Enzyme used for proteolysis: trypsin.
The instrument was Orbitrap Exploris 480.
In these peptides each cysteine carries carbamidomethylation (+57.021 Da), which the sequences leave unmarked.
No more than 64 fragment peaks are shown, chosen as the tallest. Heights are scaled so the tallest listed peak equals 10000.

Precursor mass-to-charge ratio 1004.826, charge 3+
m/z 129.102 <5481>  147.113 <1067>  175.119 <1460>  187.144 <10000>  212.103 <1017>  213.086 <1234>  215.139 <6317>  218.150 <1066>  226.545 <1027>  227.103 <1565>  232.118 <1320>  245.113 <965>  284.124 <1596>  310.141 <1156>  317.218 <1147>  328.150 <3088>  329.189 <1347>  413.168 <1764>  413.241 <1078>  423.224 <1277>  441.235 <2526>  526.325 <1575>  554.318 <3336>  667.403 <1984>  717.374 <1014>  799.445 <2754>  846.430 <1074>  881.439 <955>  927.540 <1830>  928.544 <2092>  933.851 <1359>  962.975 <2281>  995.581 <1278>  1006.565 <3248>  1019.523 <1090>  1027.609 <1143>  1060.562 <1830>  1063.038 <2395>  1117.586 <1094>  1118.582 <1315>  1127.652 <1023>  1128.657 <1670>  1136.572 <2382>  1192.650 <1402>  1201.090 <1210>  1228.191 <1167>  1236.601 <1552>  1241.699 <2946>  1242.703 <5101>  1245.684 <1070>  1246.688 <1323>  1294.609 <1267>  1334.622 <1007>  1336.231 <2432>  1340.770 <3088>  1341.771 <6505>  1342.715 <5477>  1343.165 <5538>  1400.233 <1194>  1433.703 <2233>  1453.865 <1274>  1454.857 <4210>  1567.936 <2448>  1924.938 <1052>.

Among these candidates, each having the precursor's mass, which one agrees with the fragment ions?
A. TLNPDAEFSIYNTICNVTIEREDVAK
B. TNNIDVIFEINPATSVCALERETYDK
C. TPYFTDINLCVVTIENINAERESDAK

A, peptide TLNPDAEFSIYNTICNVTIEREDVAK. Matches among the b and y ions: 15 for A, 3 for B and 3 for C.

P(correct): 99%
Fragment assignments:
ion	m/z
y1-H2O	129.102
y1	147.113
a2	187.144
b2	215.139
y2	218.150
int PDA	284.124
y3	317.218
int PDAE	413.168
y7	846.430
y15++	881.439
y16++	962.975
y17++	1019.523
y9	1060.562
y18++	1063.038
y19++	1136.572
y20++	1201.090
y21++	1236.601
y12	1433.703
y16	1924.938